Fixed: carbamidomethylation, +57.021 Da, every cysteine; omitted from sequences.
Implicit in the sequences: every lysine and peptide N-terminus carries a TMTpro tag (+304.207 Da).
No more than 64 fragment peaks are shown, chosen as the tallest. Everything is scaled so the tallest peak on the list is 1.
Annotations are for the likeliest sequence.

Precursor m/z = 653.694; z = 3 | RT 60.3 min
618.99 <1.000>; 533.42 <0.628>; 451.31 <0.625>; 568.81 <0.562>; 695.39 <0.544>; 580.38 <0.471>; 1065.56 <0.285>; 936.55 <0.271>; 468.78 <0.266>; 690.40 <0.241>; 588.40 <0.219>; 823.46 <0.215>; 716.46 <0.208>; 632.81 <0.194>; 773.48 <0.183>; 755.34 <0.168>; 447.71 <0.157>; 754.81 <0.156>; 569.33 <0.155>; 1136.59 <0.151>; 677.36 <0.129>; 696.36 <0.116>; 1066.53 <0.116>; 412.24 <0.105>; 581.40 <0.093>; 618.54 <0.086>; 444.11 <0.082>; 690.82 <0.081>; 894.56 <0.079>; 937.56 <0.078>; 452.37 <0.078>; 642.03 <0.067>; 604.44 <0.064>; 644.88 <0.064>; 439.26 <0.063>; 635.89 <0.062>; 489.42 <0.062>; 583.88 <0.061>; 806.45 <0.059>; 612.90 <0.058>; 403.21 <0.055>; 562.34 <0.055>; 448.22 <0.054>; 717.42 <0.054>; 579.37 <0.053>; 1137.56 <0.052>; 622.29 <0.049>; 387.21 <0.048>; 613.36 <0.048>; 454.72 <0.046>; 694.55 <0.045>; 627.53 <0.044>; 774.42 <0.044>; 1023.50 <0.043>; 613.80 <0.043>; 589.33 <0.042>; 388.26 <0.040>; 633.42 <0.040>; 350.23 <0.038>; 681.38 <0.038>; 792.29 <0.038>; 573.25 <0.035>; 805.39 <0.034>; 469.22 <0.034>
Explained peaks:
  451.31 y1 +K
  580.38 y2 +E
  695.39 y3 +D
  823.46 y4 +Q
  412.24 y4++
  894.56 y5 +A
  447.71 y5++
  1023.50 y6 +E
  622.29 y8++ +GY
  489.42 b2 +AI
  588.40 b3 +V
  716.46 b4 +Q
  773.48 b5 +G
  936.55 b6 +Y
  468.78 b6++
  1065.56 b7 +E
  533.42 b7++
  1136.59 b8 +A
  568.81 b8++
  632.81 b9++ +Q
  690.40 b10++ +D
  754.81 b11++ +E
  562.34 y2-H2O
  805.39 y4-H2O
  806.45 y4-NH3
  681.38 b10-H2O++
  677.36 y3-H2O or y9-H2O++
  452.37 y1 isotope
  581.40 y2 isotope
  589.33 b3 isotope
  696.36 y3 isotope
  717.42 b4 isotope
  774.42 b5 isotope
  937.56 b6 isotope
  1066.53 b7 isotope
  1137.56 b8 isotope
Assignment: AIVQGYEAQDEK
Certainty: confident
Modifications: only the fixed ones
Elemental formula: C74[13C]14H141N17[15N]4O28
Bonds covered: 10 of 11
Protein's organism: Streptomyces formicae
Observed mass: 1958.060 Da

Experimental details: This sample is of Streptomyces formicae origin. Conditions of this sample: material: whole-cell biomass; medium: SFM agar; time: 5 days growth. The sample was digested using trypsin. The mass spectrometer used was Orbitrap Eclipse, with CID as the fragmentation method. Fragment m/z values are accurate only to about 0.5.